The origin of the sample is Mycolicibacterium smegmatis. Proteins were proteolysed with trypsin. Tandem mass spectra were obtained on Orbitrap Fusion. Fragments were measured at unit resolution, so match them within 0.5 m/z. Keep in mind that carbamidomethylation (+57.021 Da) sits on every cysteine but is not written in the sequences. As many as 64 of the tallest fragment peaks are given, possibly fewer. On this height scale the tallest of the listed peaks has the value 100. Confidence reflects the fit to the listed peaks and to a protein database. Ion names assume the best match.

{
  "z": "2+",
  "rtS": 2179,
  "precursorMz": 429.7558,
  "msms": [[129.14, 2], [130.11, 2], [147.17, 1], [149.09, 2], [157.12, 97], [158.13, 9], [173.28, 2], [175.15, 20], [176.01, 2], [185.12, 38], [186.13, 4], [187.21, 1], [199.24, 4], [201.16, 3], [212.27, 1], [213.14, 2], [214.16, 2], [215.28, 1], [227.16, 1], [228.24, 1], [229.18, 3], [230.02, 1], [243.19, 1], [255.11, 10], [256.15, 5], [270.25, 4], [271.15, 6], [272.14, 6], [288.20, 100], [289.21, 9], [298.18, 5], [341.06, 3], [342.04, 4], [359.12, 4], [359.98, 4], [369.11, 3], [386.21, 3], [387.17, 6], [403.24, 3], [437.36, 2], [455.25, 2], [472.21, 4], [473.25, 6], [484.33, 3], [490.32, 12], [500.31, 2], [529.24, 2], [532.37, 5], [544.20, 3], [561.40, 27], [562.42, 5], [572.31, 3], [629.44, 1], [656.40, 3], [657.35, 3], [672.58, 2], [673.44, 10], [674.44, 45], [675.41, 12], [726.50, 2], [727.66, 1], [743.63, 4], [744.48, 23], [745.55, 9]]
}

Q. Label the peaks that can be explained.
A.
175.15 → y1 +R
288.20 → y2 +I
403.24 → y3 +D
490.32 → y4 +S
561.40 → y5 +A
674.44 → y6 +L
185.12 → b2 +AI
298.18 → b3 +L
271.15 → y2-NH3
386.21 → y3-NH3
472.21 → y4-H2O
473.25 → y4-NH3
657.35 → y6-NH3
157.12 → a2
562.42 → y5 iso1
675.41 → y6 iso1

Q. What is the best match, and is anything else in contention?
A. {"AILASDIR": "99%"}